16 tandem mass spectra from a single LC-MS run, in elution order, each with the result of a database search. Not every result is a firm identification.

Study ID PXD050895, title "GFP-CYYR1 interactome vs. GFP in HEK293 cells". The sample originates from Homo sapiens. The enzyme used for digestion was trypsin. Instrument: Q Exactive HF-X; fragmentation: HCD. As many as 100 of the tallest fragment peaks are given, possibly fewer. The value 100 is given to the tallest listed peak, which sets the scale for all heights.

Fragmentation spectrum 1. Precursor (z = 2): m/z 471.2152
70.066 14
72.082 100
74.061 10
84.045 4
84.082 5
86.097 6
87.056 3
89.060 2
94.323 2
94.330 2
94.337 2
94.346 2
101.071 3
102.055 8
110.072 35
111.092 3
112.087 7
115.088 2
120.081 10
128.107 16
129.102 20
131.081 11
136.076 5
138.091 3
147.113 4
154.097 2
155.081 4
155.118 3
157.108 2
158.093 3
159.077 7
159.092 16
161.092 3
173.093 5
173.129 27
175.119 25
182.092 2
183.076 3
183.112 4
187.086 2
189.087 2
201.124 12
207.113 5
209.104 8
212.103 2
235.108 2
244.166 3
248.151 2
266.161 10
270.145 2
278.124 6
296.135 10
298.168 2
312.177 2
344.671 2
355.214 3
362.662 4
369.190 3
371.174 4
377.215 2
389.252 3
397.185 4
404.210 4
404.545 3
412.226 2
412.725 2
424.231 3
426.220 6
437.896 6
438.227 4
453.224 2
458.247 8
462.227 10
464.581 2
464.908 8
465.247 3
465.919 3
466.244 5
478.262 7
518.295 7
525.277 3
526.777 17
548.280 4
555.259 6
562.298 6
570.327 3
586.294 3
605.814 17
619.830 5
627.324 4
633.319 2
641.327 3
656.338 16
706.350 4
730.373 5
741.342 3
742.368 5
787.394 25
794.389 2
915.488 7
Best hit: EAWENHR
Estimated confidence: more likely than not, 80%
Other possibilities: other - less likely, 20%
Marked peaks: y(1) 175.119; y(2) 312.177; y(3) 426.220; y(4) 555.259; y(5) 741.342; y(5)^2+ 371.174; y(1)-H2O 157.108; y(1)-NH3 158.093; y(5)-NH3^2+ 362.662; b(2)-H2O 183.076; a(1) 102.055; a(2) 173.093; E-H2O immonium 84.045; N immonium 87.056; H immonium 110.072; R-NH3 immonium 112.087; W immonium 159.092
Probable second peptide in the scan: VTSAHKGPDETLR [z=3] - b(2) 201.124; y(3) 389.252; y(4) 518.295; y(5) 633.319; y(6) 730.373; y(7) 787.394; y(8) 915.488

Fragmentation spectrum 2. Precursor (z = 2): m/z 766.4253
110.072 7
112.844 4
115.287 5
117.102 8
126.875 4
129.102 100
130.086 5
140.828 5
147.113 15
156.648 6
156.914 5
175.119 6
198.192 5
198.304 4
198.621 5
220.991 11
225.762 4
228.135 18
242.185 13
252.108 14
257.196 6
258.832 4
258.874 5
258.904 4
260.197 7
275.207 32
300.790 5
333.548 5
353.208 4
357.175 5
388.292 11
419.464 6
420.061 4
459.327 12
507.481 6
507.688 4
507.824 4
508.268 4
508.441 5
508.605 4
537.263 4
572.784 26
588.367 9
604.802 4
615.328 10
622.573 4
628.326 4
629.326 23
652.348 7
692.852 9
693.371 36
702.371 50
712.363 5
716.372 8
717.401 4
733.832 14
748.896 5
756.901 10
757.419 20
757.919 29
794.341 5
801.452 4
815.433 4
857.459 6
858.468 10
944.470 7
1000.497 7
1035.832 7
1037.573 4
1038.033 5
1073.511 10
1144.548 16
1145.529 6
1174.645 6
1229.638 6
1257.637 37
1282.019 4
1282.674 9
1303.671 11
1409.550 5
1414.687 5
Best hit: none found

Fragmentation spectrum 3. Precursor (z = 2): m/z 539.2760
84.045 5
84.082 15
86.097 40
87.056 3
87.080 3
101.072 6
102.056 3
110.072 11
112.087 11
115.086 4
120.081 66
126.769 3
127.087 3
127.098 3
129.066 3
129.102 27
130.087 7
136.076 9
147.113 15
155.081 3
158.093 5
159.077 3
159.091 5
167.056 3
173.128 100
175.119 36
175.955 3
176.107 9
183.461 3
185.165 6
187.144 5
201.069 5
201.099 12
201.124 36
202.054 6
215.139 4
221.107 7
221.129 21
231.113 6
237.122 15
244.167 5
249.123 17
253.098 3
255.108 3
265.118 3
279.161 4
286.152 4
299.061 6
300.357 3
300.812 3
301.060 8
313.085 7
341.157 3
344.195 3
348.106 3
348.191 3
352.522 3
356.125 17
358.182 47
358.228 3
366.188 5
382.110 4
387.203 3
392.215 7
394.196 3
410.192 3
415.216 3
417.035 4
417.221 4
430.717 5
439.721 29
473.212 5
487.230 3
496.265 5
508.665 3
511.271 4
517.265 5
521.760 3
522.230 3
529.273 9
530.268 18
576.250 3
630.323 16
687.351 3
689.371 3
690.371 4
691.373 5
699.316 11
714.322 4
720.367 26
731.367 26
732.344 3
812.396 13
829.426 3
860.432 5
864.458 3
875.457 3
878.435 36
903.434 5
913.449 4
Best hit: no peptide assigned

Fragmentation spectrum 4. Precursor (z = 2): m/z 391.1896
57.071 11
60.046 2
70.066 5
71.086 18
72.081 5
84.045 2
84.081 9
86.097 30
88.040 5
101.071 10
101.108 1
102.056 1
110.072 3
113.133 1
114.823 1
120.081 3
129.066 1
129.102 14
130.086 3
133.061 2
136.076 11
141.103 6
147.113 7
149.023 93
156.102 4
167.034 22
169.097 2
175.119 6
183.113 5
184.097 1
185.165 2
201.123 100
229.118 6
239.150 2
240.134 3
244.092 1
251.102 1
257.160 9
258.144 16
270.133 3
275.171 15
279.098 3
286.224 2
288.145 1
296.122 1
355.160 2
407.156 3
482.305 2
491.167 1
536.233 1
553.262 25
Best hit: no confident match

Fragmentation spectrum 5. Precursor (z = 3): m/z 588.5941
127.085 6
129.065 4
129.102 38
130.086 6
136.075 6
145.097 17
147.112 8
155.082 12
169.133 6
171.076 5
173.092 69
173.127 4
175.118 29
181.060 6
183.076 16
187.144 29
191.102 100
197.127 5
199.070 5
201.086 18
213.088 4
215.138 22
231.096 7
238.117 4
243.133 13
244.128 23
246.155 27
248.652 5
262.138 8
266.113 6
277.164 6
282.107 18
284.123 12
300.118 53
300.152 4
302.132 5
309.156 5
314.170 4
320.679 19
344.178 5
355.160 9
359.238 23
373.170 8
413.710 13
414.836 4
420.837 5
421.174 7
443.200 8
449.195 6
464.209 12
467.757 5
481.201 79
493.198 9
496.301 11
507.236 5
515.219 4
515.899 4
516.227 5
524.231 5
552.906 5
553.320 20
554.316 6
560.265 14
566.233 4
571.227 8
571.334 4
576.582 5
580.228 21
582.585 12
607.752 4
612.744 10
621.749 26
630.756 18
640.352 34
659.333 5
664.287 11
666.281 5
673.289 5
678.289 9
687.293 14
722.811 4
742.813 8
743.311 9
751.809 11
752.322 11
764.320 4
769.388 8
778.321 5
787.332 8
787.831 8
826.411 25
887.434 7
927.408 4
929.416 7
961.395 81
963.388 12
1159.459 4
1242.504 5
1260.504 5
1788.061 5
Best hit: not identified

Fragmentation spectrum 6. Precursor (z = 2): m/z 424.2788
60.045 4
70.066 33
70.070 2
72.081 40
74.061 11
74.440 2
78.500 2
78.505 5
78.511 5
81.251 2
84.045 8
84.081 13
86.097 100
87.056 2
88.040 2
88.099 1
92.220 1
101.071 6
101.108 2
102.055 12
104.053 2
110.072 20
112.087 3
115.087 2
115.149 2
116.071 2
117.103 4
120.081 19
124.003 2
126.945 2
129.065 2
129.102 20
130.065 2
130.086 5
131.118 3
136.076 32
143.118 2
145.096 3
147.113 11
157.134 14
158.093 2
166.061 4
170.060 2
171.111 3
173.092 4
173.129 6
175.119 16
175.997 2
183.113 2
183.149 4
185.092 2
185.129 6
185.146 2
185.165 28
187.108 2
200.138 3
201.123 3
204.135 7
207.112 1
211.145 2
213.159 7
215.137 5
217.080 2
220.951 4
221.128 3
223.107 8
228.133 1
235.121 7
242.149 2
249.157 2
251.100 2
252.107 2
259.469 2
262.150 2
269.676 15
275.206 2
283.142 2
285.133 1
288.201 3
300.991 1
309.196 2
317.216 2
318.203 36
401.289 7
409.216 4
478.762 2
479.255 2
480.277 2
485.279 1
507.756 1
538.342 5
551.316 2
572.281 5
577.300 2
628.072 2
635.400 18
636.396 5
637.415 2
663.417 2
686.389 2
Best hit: none found

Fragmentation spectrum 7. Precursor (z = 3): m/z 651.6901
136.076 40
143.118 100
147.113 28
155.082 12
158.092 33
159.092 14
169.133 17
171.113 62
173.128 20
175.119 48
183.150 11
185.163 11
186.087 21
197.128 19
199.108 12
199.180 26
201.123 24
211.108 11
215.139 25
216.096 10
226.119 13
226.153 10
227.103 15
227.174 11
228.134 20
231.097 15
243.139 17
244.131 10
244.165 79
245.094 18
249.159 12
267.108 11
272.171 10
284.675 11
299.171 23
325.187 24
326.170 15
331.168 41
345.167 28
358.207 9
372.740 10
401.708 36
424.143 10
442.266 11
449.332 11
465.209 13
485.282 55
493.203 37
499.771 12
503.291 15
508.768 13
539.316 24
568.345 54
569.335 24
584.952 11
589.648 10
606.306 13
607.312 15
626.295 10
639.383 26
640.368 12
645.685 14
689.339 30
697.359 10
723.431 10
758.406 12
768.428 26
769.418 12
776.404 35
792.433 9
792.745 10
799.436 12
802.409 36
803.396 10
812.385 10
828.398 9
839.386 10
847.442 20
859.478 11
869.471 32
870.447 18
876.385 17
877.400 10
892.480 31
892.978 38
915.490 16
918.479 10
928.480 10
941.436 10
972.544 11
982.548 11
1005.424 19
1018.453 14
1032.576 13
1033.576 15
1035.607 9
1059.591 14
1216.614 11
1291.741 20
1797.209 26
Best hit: no reliable match

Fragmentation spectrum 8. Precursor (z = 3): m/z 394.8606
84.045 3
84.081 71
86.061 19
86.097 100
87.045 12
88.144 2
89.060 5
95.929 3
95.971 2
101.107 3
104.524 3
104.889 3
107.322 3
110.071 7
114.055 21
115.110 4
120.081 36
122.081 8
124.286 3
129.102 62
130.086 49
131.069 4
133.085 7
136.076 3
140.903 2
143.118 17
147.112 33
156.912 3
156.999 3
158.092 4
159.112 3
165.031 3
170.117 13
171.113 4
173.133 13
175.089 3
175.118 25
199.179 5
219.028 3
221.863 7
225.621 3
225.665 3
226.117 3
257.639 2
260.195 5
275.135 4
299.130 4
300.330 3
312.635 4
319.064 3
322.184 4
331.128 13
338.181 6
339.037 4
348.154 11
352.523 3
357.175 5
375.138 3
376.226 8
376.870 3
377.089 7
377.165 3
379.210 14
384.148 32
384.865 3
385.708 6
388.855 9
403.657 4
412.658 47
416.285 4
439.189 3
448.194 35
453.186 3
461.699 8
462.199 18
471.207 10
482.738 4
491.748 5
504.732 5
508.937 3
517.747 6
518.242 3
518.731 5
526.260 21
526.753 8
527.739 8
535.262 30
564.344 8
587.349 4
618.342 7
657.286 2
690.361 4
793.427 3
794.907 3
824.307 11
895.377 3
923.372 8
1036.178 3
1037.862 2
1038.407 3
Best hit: unassigned

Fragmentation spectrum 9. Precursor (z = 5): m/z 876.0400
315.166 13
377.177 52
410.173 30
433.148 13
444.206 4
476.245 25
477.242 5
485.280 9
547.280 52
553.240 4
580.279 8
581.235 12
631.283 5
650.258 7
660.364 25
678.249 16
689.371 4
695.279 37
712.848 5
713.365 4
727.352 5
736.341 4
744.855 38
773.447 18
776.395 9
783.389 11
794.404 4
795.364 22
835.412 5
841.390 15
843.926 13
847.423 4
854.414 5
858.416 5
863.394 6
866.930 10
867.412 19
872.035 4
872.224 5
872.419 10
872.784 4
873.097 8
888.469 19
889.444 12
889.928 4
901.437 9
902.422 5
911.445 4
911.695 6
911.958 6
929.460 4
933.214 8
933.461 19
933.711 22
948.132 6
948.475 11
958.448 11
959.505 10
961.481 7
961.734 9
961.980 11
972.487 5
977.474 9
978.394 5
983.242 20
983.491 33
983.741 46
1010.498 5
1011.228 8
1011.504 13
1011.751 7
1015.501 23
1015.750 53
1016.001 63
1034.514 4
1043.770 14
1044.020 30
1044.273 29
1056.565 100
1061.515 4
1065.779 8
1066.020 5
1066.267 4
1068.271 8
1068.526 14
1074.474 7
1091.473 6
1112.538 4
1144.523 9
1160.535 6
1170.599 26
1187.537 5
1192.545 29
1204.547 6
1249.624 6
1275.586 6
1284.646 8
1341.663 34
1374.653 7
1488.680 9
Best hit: unidentified
A peptide near this m/z would explain some peaks: YVM[+15.9949]GNNPADLLAVDSR [z=2] - y(3) 377.177; b(3) 410.173; y(4) 476.245; y(5) 547.280; b(5) 581.235; y(6) 660.364; b(6) 695.279; y(7) 773.447; b(9) 978.394; y(10) 1056.565

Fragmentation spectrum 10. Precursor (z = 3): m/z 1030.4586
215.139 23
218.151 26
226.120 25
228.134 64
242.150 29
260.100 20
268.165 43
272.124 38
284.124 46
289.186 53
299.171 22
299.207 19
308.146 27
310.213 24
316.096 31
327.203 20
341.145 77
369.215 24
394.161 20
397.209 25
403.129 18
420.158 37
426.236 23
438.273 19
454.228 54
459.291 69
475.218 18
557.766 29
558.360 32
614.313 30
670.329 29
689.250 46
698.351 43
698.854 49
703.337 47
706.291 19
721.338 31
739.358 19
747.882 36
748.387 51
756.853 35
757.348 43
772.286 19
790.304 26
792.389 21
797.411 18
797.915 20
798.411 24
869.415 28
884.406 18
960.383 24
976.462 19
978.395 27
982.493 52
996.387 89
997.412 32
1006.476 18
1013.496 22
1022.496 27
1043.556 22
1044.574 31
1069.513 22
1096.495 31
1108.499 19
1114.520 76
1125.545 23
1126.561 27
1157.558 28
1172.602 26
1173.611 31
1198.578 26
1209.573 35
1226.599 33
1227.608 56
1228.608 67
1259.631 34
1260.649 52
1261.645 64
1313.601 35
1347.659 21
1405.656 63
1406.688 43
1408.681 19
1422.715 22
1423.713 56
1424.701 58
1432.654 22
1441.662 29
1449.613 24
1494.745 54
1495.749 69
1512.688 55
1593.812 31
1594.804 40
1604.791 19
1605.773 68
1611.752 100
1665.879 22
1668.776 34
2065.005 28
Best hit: unknown
A peptide near this m/z would explain some peaks: AGVVANDAGDRVTPAVVAYSENEEIVGLAAK [z=3] - y(2) 218.151; b(3) 228.134; y(3) 289.186; b(4) 327.203; y(5) 459.291; y(6) 558.360; b(8) 698.351; y(13) 1422.715

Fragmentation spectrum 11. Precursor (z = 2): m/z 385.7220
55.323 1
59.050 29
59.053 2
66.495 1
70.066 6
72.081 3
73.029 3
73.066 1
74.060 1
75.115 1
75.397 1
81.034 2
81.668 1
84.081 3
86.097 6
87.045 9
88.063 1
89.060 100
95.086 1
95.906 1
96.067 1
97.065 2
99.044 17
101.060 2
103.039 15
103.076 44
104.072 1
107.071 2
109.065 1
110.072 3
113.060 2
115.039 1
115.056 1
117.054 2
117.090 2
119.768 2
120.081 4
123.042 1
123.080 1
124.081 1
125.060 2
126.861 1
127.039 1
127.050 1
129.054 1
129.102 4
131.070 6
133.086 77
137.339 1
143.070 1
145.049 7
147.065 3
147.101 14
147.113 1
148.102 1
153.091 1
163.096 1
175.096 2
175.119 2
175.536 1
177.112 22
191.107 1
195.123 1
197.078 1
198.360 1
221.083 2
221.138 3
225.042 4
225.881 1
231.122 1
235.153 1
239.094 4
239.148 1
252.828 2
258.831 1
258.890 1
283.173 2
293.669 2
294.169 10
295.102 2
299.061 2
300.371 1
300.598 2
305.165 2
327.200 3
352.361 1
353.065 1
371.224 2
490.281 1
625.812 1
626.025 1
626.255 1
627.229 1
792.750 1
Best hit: none found

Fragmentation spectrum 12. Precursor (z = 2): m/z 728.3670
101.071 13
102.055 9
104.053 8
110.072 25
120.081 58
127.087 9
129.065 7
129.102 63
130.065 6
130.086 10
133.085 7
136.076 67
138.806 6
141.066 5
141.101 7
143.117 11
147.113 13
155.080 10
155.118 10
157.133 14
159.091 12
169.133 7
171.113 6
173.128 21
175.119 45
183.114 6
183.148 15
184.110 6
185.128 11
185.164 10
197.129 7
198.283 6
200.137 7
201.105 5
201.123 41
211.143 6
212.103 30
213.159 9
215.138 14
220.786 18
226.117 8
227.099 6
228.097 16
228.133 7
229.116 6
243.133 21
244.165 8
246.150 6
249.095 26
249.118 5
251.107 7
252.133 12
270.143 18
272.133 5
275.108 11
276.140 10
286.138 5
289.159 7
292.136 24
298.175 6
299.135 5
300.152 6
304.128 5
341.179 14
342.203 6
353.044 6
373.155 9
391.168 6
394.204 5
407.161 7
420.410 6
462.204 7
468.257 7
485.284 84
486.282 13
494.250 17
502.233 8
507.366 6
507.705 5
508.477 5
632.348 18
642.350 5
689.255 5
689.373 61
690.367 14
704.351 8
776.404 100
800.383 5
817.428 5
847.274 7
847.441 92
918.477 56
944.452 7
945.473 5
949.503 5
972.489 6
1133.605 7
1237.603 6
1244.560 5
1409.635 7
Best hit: unknown

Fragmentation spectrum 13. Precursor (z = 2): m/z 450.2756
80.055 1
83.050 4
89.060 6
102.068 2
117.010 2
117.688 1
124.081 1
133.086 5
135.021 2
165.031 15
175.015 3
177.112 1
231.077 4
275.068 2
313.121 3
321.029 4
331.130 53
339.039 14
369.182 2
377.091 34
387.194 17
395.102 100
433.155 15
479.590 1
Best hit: unassigned

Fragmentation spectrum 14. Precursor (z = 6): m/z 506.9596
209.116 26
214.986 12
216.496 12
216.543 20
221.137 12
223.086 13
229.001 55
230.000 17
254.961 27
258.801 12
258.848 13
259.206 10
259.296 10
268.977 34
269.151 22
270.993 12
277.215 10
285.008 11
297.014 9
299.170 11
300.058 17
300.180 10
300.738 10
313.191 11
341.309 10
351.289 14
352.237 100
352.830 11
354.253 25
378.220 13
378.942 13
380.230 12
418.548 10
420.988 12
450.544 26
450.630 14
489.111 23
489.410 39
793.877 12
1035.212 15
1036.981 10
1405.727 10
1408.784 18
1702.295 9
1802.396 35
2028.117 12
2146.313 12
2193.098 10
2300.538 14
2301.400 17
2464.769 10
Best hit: unassigned

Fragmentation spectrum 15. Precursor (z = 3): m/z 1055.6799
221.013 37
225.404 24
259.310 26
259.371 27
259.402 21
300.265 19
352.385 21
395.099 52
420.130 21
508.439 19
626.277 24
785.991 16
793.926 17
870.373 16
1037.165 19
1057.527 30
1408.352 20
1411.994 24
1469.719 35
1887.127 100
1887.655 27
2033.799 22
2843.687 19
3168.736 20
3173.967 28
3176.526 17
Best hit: no peptide assigned

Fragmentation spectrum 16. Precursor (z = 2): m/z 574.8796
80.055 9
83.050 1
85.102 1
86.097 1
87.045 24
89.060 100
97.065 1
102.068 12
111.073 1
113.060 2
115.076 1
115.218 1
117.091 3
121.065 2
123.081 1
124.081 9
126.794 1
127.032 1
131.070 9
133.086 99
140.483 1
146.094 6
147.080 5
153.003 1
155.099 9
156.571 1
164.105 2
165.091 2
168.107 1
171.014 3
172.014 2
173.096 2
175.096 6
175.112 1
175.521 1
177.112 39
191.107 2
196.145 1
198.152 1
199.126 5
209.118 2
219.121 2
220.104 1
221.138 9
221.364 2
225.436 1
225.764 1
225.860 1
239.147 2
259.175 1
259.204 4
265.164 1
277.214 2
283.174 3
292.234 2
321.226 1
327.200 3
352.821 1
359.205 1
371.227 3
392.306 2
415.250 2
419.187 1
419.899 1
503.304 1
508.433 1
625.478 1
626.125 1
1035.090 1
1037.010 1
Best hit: unknown